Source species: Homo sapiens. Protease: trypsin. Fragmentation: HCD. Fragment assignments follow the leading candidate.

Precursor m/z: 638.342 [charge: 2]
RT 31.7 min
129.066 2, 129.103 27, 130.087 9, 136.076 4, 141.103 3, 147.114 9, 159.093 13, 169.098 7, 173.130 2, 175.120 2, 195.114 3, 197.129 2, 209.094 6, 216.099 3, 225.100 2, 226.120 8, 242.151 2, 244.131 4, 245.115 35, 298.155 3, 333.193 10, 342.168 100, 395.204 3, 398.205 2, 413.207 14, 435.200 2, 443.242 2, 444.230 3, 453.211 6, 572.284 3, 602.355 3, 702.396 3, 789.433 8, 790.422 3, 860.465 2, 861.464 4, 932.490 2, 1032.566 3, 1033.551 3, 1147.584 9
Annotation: {"147.114": "y1 +K", "333.193": "y2 +W", "702.396": "y5 +LQQ", "789.433": "y6 +S", "860.465": "y7 +A", "1032.566": "y9 +TA", "1147.584": "y10 +N(deam)", "244.131": "b2 +KN(deam)", "129.103": "y1-H2O", "130.087": "y1-NH3", "443.242": "y3-H2O", "444.230": "y3-NH3", "572.284": "y4-NH3", "226.120": "b2-H2O", "398.205": "b4-H2O", "159.093": "W immonium"}
First choice: KN(deam)TAASLQQWK (confident)
Monoisotopic mass: 1274.6619 Da
From protein: Survival motor neuron protein (SMN1, Q16637)
Protein positions: 83-93
Species: Homo sapiens
Observed mass: 1274.669 Da
Stretches of unproven order: T3-A4, L7-Q9